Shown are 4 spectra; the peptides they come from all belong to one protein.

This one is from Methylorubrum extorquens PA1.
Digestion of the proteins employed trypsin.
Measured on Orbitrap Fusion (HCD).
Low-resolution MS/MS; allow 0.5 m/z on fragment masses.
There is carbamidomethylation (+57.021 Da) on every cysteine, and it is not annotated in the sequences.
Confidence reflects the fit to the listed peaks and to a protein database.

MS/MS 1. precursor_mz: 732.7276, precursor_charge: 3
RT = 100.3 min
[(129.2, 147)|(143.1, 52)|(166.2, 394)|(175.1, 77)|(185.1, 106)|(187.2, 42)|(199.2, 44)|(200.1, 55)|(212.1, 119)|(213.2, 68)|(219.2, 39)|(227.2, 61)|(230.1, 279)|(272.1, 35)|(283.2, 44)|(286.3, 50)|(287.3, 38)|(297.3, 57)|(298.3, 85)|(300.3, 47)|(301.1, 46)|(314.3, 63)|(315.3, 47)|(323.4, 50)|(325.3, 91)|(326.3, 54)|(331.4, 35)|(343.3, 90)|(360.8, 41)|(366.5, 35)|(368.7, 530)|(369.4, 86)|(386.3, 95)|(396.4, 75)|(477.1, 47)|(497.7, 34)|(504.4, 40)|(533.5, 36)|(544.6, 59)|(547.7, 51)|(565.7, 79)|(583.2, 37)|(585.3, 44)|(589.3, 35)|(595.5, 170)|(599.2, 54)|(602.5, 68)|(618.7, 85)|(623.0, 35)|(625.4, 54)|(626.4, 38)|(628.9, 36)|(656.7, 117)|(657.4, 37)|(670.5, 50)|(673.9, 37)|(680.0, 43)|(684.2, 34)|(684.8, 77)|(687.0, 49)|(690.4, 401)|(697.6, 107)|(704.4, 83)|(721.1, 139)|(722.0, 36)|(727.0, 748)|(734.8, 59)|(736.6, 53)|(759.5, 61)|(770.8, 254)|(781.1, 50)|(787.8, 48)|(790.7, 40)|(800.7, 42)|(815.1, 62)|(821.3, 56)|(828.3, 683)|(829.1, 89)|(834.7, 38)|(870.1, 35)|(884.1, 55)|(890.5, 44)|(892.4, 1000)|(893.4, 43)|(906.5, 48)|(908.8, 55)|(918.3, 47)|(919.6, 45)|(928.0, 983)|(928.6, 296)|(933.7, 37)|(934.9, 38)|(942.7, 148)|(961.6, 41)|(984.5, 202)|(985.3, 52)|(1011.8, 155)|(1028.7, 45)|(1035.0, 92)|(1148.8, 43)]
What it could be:
* GATLAKDFETIVVDYIERR: confident
Peak assignments:
129.2: b2
166.2: y2²⁺
175.1: y1
212.1: b3-H2O
230.1: b3
325.3: b4-H2O
331.4: y2
343.3: b4
368.7: y5²⁺
386.3: a5
618.7: y15³⁺
656.7: y16³⁺
690.4: y17³⁺
727.0: precursor-H2O³⁺
736.6: y5
770.8: y12²⁺
828.3: y13²⁺
892.4: y14²⁺
928.0: y15²⁺
984.5: y16²⁺
1011.8: b18²⁺
1035.0: y17²⁺

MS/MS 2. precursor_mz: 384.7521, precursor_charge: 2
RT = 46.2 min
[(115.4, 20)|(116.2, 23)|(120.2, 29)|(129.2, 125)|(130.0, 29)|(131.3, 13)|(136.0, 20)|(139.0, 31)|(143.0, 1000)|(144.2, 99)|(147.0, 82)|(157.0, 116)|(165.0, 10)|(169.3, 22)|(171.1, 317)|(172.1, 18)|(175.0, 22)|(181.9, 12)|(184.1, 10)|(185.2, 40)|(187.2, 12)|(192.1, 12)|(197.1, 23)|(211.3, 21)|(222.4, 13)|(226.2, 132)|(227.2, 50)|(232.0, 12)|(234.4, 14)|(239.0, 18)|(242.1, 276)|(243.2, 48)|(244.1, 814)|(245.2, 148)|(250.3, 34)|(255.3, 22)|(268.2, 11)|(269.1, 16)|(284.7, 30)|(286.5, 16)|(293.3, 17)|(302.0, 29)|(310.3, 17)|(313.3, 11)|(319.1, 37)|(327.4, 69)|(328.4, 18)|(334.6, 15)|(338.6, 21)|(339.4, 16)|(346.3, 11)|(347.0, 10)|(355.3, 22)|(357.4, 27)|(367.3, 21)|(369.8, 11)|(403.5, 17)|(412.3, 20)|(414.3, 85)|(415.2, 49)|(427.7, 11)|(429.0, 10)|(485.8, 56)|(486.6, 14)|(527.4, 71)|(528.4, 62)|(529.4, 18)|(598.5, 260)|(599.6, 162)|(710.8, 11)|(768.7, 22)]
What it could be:
* AVALGLPK: confident
Peak assignments:
129.2: y1-H2O
143.0: a2
147.0: y1
171.1: b2
226.2: y2-H2O
242.1: b3
244.1: y2
355.3: b4
414.3: y4
527.4: y5
598.5: y6

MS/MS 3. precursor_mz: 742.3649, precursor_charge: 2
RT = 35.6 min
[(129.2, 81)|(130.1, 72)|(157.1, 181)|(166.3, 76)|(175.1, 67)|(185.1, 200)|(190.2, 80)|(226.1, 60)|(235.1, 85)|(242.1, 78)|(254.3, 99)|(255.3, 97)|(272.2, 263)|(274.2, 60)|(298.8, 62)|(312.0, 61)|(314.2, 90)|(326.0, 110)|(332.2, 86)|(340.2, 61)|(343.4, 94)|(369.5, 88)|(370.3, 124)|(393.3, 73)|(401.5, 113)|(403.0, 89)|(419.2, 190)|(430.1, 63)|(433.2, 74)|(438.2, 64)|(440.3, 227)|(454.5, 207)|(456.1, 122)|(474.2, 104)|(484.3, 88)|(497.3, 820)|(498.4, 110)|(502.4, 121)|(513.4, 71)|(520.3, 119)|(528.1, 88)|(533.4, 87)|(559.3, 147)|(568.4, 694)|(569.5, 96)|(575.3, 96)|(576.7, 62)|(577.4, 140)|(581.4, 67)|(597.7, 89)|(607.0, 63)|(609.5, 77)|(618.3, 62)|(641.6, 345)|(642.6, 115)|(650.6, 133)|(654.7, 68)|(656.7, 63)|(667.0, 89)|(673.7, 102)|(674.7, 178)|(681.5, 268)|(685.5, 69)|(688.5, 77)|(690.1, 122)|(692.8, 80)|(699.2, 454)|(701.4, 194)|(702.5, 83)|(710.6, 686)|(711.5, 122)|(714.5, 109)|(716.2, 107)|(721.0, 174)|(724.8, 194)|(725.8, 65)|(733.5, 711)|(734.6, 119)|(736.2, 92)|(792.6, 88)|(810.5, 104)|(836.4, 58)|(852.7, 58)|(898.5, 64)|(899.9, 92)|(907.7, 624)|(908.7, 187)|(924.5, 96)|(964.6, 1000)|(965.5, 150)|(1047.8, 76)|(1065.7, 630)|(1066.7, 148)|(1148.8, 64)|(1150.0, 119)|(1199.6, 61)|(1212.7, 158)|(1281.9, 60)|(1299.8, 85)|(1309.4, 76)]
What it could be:
* SPSM[Oxidation]TGPEIAGPAPR: confident
Peak assignments:
157.1: a2 or y1-H2O
175.1: y1
185.1: b2
254.3: b3-H2O or y2-H2O
272.2: b3 or y2
343.4: y3
419.2: b4
440.3: y4
454.5: y9²⁺
497.3: y5
498.4: y5 M+1
502.4: b5-H2O
520.3: b5
533.4: y11²⁺
559.3: b6-H2O
568.4: y6
569.5: y6 M+1
577.4: b6
607.0: y12²⁺
641.6: y13-H2O²⁺
650.6: y13²⁺
681.5: y7
699.2: y14²⁺
733.5: precursor-H2O²⁺
792.6: y8-H2O
810.5: y8
898.5: b9-H2O
907.7: y9
908.7: y9 M+1
964.6: y10
965.5: y10 M+1
1047.8: y11-H2O
1065.7: y11
1066.7: y11 M+1
1212.7: y12 or b13
1299.8: y13

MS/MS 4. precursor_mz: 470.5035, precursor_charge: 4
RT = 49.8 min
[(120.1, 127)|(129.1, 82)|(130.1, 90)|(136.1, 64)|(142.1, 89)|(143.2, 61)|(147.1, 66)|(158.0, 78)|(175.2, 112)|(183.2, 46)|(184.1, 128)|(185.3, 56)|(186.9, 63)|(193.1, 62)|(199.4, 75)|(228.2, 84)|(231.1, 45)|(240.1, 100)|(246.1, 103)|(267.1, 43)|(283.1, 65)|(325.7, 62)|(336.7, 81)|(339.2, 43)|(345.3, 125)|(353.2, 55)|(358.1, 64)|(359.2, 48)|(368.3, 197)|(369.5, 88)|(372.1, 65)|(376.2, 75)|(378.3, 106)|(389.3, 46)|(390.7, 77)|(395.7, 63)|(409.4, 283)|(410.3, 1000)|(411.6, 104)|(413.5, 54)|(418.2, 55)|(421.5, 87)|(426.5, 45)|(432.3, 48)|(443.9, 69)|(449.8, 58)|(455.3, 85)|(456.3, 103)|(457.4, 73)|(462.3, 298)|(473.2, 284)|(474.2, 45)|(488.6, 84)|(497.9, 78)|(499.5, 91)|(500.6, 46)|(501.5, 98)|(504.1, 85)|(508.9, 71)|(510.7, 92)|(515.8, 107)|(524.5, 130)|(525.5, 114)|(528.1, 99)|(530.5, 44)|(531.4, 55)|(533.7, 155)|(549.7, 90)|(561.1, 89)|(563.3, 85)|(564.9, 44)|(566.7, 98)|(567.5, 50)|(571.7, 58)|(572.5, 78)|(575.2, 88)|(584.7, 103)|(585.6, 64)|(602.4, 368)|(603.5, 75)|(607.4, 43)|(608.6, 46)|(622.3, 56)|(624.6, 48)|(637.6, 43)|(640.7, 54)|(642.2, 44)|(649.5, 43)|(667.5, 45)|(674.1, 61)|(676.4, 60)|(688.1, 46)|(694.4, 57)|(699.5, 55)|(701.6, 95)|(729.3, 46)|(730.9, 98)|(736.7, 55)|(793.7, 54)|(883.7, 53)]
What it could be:
* EKKDTQFSTIVEQAVR: confident
Peak assignments:
120.1: F immonium
175.2: y1
345.3: y3
368.3: b3-H2O
456.3: y4-NH3
473.2: y4
474.2: y4 M+1
501.5: b4
524.5: b9-H2O²⁺
533.7: b9²⁺
602.4: y5 or b5
701.6: y6

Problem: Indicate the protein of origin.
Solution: 4-hydroxy-3-methylbut-2-en-1-yl diphosphate synthase (flavodoxin) (ispG, A0A2N9AUL0).

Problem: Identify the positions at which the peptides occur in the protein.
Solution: SPSMTGPEIAGPAPR (18-32), EKKDTQFSTIVEQAVR (151-166), AVALGLPK (220-227), GATLAKDFETIVVDYIERR (414-432).

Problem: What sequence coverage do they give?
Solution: Sequence coverage: 58/442 residues, 13%.